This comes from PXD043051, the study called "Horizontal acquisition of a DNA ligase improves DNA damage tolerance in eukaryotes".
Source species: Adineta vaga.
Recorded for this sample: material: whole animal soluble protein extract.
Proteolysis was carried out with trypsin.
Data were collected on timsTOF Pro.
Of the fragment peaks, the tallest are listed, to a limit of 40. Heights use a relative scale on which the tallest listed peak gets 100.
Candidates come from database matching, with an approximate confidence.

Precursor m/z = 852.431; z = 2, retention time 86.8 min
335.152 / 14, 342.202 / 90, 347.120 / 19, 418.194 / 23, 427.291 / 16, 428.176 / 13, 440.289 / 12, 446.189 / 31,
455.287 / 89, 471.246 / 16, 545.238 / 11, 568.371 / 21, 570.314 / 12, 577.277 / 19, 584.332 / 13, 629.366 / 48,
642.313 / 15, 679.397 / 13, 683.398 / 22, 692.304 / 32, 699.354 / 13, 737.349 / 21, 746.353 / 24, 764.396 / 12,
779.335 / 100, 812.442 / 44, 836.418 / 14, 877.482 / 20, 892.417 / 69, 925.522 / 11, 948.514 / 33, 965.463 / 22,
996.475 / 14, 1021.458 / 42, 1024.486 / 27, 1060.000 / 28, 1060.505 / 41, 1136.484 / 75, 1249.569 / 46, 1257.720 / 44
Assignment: IVEILDEISDEIC(cam)R (firm)
Mods: carbamidomethylation on C13
Formula: C72H122N18O27S
Bond coverage: 10 of 13
Annotation: y2 (335.152), b3 (342.202), a4 (427.291), b4 (455.287), int. EILD (471.246), b5 (568.371), y4 (577.277), b6 (683.398), y5 (692.304), y12-H2O++ (737.349), y12++ (746.353), y6 (779.335), b7 (812.442), y7 (892.417), b8 (925.522), y8 (1021.458), y9 (1136.484), y10 (1249.569)